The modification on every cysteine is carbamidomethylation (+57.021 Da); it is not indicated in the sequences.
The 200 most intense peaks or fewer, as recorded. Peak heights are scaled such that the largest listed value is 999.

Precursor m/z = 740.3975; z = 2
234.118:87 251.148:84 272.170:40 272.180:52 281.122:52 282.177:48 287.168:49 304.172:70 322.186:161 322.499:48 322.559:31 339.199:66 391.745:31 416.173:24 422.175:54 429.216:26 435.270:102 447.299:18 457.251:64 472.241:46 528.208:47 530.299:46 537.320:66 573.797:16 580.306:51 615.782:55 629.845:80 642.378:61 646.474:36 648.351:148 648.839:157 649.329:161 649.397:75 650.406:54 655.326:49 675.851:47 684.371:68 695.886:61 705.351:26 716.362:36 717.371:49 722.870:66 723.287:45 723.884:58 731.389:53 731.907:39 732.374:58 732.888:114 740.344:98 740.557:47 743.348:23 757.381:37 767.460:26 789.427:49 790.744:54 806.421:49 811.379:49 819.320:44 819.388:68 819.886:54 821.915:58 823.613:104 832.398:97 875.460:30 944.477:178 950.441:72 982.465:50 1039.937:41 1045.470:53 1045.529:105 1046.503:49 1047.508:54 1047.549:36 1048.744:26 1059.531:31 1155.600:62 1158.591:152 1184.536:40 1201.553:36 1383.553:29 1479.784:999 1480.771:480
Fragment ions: y(4) at 530.30, y(6) at 716.36, y(8) at 944.48, y(9) at 1045.53, y(10) at 1158.59, y(11)^2+ at 648.35, b(3) at 322.19, b(4) at 435.27, b(6) at 649.40, y(12)-H2O^2+ at 695.89, b(3)-H2O at 304.17, prec-H2O^2+ at 731.39, prec at 1479.78, b(6) 13C at 650.41
ID: AIHLTLDADIQNR (0.99)
Modifications: none
Calculated monoisotopic mass: 1478.7841 Da
Explained intensity: 35%
Backbone bonds with an ion: 7 of 12
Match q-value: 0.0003
Taxon: Caulobacter vibrioides
Order taken from the database: A1-I2, A8-D9, I10-R13

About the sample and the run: Taxon: Caulobacter vibrioides NA1000. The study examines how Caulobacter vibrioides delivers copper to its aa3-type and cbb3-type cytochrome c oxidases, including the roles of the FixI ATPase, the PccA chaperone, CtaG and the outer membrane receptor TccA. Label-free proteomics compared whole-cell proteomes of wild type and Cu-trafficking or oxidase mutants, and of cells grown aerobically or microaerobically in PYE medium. Sample conditions: strain: NA1000; material: whole cells. Enzymatic digestion was performed using trypsin. The mass spectrometer was timsTOF Pro.